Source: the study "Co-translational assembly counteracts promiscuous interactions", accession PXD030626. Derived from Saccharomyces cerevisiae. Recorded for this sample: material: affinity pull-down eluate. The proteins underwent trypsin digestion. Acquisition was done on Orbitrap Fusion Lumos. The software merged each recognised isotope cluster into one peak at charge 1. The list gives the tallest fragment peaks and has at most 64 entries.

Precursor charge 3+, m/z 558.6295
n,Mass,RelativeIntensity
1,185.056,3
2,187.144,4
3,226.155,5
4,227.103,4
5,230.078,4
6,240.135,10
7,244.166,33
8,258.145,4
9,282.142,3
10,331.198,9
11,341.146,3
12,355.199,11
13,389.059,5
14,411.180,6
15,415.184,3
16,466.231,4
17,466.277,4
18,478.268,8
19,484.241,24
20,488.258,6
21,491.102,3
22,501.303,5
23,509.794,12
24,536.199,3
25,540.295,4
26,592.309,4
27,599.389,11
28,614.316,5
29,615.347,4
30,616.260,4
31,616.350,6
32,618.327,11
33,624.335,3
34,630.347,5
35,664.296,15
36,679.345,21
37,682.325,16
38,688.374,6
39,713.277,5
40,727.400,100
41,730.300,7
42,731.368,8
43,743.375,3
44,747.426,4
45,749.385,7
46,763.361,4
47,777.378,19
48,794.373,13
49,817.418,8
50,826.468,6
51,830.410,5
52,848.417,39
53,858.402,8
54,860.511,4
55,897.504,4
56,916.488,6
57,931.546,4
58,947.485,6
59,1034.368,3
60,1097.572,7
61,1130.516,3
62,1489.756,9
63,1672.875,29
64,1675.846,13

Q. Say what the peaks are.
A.
- 244.166: y2
- 501.303: y4
- 630.347: y5
- 727.400: y6
- 826.468: y7
- 897.504: y8
- 1489.756: y13
- 614.316: b6
- 777.378: b7
- 848.417: b8
- 947.485: b9
- 226.155: y2-H2O
- 355.199: y3-H2O
- 830.410: b8-H2O
- 749.385: a7
- 227.103: PE internal
- 240.135: EK-H2O internal
- 258.145: EK internal
- 484.241: PEKE internal

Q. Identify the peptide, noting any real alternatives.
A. ALKDEGYAVPEKEPK [99%]